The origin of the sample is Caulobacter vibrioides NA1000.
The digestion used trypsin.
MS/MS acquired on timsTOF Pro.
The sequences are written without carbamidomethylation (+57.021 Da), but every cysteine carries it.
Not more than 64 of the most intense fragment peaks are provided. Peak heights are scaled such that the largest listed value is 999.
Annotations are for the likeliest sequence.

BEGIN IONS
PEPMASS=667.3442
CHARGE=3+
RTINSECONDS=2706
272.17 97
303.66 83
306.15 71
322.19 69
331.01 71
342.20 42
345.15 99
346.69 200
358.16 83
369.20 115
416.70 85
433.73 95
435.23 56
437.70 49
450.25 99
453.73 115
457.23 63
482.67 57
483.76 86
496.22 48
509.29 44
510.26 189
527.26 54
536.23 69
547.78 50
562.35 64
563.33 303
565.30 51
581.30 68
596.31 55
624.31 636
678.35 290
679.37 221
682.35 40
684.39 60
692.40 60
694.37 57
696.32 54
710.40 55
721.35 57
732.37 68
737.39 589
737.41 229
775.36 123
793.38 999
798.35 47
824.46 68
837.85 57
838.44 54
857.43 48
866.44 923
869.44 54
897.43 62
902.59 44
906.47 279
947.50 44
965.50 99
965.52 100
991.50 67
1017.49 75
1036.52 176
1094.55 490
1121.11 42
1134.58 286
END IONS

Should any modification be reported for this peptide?
Yes, cyclisation to pyroglutamate on the N-terminus.

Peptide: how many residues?
Residues: 16.

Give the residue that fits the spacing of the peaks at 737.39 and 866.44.
The separation is 129.05, consistent with glutamate (E) at residue mass 129.04.

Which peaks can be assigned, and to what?
y6	793.38
b7	866.44
b5	624.31
b6	737.39
b9	1094.55
y4	563.33
y5	678.35
y9	1134.58
y7	906.47
b4	510.26
b6^2	369.20
y7^2	453.73
y3	450.25
b8	965.50
b7^2	433.73
b5-18^2	303.66
internal EVE	358.16
y8-18	1017.49
y2	322.19
internal VEID	457.23
a5	596.31
a7	838.44
b9^2	547.78
b8-18	947.50
internal LEV	342.20

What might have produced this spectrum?
(pyro)-QRLENLEVEIDDLQFR
Assignment confidence: near certain, 99%

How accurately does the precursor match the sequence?
Against the calculated m/z of 667.3410, the error is +4.8 ppm.

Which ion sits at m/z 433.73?
What appears at m/z 433.73 is b7^2, namely the first 7 residues (QRLENLE), charge 2+.